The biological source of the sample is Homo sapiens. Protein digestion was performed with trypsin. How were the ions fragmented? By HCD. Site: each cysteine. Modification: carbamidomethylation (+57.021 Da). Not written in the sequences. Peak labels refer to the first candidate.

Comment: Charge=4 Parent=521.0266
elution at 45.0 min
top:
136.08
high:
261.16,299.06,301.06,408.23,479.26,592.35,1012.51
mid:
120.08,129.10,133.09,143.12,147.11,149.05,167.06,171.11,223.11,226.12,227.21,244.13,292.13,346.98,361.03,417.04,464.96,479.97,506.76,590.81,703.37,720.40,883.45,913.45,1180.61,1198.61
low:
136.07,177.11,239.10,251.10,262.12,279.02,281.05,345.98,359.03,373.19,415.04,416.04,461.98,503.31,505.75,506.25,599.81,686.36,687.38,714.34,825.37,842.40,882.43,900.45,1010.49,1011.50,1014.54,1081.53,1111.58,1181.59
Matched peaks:
120.08	imm F
129.10	y1-18
136.08	imm Y
143.12	a2
147.11	y1
171.11	b2
223.11	internal SY-28
244.13	y2-17
251.10	internal SY
261.16	y2
262.12	internal FN
292.13	internal YQ
408.23	y3
479.26	y4
506.76	b9(2+)
590.81	b11-18(2+)
592.35	y5
599.81	b11(2+)
703.37	y6-17
720.40	y6
1012.51	b9
1111.58	b10
1180.61	b11-18
1181.59	b11-17
1198.61	b11
Shortlist:
* VAQGIREEEVSYQLAFNK (99%)
PTMs: none
Formula: C92H145N25O30
Mass error: +8.8 ppm
Explained intensity: 57%
Cleavages seen: 10 of 17
Protein match: Exocyst complex component 1 (EXOC1, Q9NV70)
Protein's organism: Homo sapiens
Measured neutral mass: 2080.077 Da